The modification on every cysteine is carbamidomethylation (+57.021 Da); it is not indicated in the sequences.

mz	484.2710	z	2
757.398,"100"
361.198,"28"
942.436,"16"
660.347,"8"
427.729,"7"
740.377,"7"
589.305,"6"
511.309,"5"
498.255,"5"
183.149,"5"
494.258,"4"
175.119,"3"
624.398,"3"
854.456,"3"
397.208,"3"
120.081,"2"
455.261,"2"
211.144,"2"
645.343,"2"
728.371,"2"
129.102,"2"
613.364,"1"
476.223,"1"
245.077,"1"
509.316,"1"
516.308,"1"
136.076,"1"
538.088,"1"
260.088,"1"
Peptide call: LPPAIDWR (99%)
Mods: none; Elemental formula: C46H70N12O11; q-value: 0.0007; Protein match: Uncharacterized protein (CHLRE_09g407700v5, A0A2K3DFE4); Organism: Chlamydomonas reinhardtii
Explained peaks:
757.398,"100" [y6]
361.198,"28" [y2]
942.436,"16" [unassigned]
660.347,"8" [y5]
427.729,"7" [y7²⁺]
740.377,"7" [y6-NH3]
589.305,"6" [y4]
511.309,"5" [unassigned]
498.255,"5" [unassigned]
183.149,"5" [a2]
494.258,"4" [internal PPAID]
175.119,"3" [y1]
624.398,"3" [unassigned]
854.456,"3" [y7]
397.208,"3" [internal PAID]
120.081,"2" [unassigned]
455.261,"2" [unassigned]
211.144,"2" [b2]
645.343,"2" [unassigned]
728.371,"2" [unassigned]
129.102,"2" [unassigned]
613.364,"1" [unassigned]
476.223,"1" [y3]
245.077,"1" [unassigned]
509.316,"1" [unassigned]
516.308,"1" [unassigned]
136.076,"1" [unassigned]
538.088,"1" [unassigned]
260.088,"1" [unassigned]

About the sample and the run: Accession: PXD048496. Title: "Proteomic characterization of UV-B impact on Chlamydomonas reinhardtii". Origin (species): Chlamydomonas reinhardtii. Conditions of this sample: material: cells, membrane-enriched pellet; treatment: UV-B; time: 16 h; medium: High Salt Medium. Digestion protease: trypsin. Run on Q Exactive HF.